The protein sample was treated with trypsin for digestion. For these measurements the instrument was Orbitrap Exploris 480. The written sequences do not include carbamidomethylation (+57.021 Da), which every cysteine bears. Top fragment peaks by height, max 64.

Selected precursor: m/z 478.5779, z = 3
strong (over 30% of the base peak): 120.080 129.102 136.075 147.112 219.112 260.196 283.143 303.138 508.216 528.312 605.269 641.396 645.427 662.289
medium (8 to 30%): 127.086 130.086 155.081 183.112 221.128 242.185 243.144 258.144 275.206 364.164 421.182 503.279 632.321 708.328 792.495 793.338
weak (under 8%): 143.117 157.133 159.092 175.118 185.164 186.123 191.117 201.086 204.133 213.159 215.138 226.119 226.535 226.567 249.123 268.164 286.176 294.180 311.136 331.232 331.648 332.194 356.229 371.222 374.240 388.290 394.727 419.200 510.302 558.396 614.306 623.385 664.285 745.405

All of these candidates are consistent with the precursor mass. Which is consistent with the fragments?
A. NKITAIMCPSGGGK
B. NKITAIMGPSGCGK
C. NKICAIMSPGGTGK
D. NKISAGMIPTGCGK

B. The b and y ion matches total 9 for A, 14 for B, 4 for C and 6 for D.

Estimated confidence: 99%
Peaks accounted for: y1-18 = 129.102, y1-17 = 130.086, y1 = 147.112, y2-18 = 186.123, y2 = 204.133, b2-17 = 226.119, b2 = 243.144, int(ITA-18) = 268.164, int(ITA) = 286.176, y6^2 = 303.138, y7^2 = 331.648, b3 = 356.229, y3 = 364.164, y4 = 421.182, y5 = 508.216, b5-18 = 510.302, b5 = 528.312, y6 = 605.269, b6-18 = 623.385, b6 = 641.396, y7 = 662.289, y8 = 793.338
Probable second peptide in the scan: YFSGIIKK, 2+, precursor 478.28. Ions: y2 = 275.206, b2 = 311.136, y3 = 388.290, y5 = 558.396, y6 = 645.427, y7 = 792.495